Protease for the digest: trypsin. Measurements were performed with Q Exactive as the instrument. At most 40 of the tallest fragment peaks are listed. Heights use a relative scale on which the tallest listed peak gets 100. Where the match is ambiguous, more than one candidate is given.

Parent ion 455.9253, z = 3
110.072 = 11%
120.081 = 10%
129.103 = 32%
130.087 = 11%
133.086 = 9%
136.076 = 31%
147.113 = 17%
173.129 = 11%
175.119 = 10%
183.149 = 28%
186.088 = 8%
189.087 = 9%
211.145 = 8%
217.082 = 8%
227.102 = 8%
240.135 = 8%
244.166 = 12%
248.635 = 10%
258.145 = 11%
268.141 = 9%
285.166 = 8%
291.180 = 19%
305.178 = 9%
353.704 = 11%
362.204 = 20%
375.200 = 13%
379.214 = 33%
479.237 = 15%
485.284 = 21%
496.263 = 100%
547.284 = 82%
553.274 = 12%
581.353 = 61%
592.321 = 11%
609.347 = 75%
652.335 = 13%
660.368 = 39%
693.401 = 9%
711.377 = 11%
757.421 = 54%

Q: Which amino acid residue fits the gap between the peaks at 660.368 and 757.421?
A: That is a gap of 97.053, so it matches proline (P) (residue mass 97.053).

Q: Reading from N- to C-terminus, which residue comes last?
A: K, lysine.

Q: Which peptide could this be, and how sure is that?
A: QRPNLPIGQSQK - confident

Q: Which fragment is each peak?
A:
147.113  y1+
362.204  y3+
547.284  y5+
660.368  y6+
757.421  y7+
379.214  y7++
285.166  b2+
496.263  b4+
248.635  b4++
609.347  b5+
305.178  b5++
353.704  b6++
129.103  y1-H2O+
130.087  y1-NH3+
258.145  y2-NH3+
268.141  b2-NH3+
479.237  b4-NH3+
592.321  b5-NH3+
581.353  a5+
183.149  internal-LP-CO
186.088  internal-GQ
211.145  internal-LP

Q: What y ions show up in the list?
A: y1, y3, y5, y6 and y7.

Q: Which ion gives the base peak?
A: m/z 496.263 represents b4+, namely the first 4 residues (QRPN), charge 1+.